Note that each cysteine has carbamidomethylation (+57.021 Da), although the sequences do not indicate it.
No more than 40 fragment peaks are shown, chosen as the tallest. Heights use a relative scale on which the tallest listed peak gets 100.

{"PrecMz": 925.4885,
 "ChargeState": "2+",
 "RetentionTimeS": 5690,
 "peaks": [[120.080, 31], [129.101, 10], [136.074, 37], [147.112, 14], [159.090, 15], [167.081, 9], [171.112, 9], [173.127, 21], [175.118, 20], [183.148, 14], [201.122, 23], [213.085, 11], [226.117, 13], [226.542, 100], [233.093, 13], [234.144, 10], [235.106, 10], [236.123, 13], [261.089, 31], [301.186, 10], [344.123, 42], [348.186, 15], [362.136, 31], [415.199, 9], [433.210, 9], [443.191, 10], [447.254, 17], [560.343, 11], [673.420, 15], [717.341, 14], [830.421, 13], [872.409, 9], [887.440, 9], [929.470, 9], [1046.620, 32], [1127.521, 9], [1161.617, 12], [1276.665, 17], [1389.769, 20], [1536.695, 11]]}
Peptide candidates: {"METVLDDPYILIVNSK": "confident"}
Mods: none; Theoretical neutral mass: 1848.9543 Da; Mass error: +4.4 ppm; Explained intensity: 52%; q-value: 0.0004; Observed mass: 1848.962 Da
Peaks accounted for:
129.101 → y1-H2O
136.074 → immonium Y
147.112 → y1
173.127 → int(TV-CO)
201.122 → int(TV)
213.085 → int(DP)
233.093 → a2
234.144 → y2
261.089 → b2
344.123 → b3-H2O
348.186 → y3
362.136 → b3
443.191 → b4-H2O
447.254 → y4
560.343 → y5
673.420 → y6
1046.620 → y9
1276.665 → y11
1389.769 → y12

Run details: Proteins run on SDS-PAGE (short or long migration), excised from a single band, with or without cysteine reduction/alkylation, trypsin digestion; Orbitrap Exploris 480 data-dependent acquisition. Digested with trypsin. The peptides were measured on Orbitrap Exploris 480.